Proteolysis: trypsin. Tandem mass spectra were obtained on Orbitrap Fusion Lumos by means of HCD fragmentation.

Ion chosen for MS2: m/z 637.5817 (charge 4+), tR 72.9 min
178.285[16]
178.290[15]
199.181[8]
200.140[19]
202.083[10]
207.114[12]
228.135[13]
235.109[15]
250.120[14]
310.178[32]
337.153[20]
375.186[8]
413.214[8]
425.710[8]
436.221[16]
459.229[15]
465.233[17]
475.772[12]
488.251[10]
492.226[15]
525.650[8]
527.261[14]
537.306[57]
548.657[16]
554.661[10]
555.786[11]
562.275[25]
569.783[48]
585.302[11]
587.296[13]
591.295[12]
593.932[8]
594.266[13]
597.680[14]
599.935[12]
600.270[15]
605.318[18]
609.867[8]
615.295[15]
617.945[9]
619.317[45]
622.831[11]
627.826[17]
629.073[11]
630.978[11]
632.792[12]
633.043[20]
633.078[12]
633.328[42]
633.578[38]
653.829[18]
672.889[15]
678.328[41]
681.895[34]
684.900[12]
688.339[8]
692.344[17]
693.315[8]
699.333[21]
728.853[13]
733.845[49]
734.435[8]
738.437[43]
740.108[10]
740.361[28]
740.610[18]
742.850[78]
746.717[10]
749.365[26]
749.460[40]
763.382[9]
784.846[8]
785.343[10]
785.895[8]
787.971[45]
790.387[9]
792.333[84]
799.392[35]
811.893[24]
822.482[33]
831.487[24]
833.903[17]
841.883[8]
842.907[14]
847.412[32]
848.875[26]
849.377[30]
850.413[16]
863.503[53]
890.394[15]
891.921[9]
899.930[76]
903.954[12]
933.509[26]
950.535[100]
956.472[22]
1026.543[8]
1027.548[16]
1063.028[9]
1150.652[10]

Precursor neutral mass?
It is 2546.298 Da, since (m/z − 1.00728) × 4 gives that value.

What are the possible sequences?
RLEADKDFYVC(cam)SLSNLVNIYK - very strong, 99%

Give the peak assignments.
200.140 = int. NL-CO; 202.083 = int. SN; 228.135 = int. NL; 310.178 = y2; 413.214 = b10³⁺; 475.772 = y8²⁺; 488.251 = b8²⁺; 537.306 = y4; 562.275 = b14³⁺; 569.783 = b9²⁺; 585.302 = b5; 619.317 = b10²⁺; 633.078 = parent-H2O⁴⁺; 633.328 = parent-NH3⁴⁺; 633.578 = parent-NH3⁴⁺+i; 699.333 = b11²⁺; 733.845 = b12-H2O²⁺; 742.850 = b12²⁺; 746.717 = b19³⁺; 749.460 = y6; 790.387 = b13-H2O²⁺; 799.392 = b13²⁺; 833.903 = b14-H2O²⁺; 842.907 = b14²⁺; 863.503 = y7; 899.930 = b15²⁺; 933.509 = y8-NH3; 950.535 = y8; 956.472 = b16²⁺; 1063.028 = b18²⁺; 1150.652 = y10